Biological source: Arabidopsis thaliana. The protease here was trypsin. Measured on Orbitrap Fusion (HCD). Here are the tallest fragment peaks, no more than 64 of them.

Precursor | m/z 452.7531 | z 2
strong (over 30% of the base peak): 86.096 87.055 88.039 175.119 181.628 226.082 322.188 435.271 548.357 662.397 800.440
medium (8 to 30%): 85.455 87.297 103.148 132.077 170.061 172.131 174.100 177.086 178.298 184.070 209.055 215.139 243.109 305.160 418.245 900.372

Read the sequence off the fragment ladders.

Precursor neutral mass is 903.492 Da (m/z 452.7531, charge state 2+).

Stepping through the y ions from the C-terminus, beginning from water plus a proton (19.018):
y1 175.119: +156.101 = R
y2 322.188: +147.069 = F
y3 435.271: +113.083 = L/I
y4 548.357: +113.086 = L/I
y5 662.397: +114.040 = N
MH+ - last y ion: 242.10 = a gap that could be N + Q

Partial sequence: {242.10}NLLFR. Each L may be isoleucine.

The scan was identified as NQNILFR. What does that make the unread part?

The gap of 242.10 is NQ, calculated 242.102.
The whole peptide comes to 903.493 Da, against 903.492 measured.

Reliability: 99%
Matched peaks: 86.096 L/I immonium; 87.055 a(1); 175.119 y(1); 226.082 b(2)-17; 243.109 b(2); 305.160 y(2)-17; 322.188 y(2); 418.245 y(3)-17; 435.271 y(3); 548.357 y(4); 662.397 y(5)